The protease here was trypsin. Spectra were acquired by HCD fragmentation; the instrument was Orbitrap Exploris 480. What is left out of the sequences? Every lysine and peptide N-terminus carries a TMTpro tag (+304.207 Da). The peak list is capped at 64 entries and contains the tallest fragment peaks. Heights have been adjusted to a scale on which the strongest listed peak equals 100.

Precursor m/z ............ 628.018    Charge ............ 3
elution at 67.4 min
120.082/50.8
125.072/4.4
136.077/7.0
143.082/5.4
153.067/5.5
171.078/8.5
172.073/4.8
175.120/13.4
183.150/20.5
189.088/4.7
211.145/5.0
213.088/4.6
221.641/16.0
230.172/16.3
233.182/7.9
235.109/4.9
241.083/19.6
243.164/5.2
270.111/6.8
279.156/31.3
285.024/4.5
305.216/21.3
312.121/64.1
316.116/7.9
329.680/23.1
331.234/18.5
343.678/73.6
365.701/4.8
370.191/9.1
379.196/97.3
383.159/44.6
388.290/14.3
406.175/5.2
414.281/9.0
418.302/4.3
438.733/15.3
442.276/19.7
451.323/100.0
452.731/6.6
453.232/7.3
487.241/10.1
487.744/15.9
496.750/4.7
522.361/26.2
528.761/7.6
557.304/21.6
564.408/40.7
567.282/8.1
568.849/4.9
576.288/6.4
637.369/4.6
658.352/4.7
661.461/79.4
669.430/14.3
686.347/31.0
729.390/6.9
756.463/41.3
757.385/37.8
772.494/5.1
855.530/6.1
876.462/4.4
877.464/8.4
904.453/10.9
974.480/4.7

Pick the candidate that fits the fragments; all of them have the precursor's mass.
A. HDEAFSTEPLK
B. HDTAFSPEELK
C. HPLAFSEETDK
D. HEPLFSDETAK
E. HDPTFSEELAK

Selected: A, HDEAFSTEPLK. The b and y ion matches total 14 for A, 11 for B, 3 for C, 4 for D and 6 for E.

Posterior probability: 0.99
Matched peaks:
ion	m/z
F immonium	120.08
internal-ST-H2O	171.08
internal-PL-CO	183.15
internal-ST	189.09
internal-PL	211.15
b1++	221.64
internal-FS	235.11
b2++	279.16
cleaved tag	305.22
internal-DEA	316.12
y3++	331.23
b3++	343.68
b4-H2O++	370.19
b4++	379.20
a1+	414.28
b1+	442.28
y1+	451.32
b5++	452.73
b5++ isotope	453.23
b6-H2O++	487.24
b2+	557.30
y2+	564.41
a3+	658.35
y3+	661.46
b3+	686.35
a4+	729.39
b4+	757.39
y4-H2O+	772.49
a5+	876.46
b5+	904.45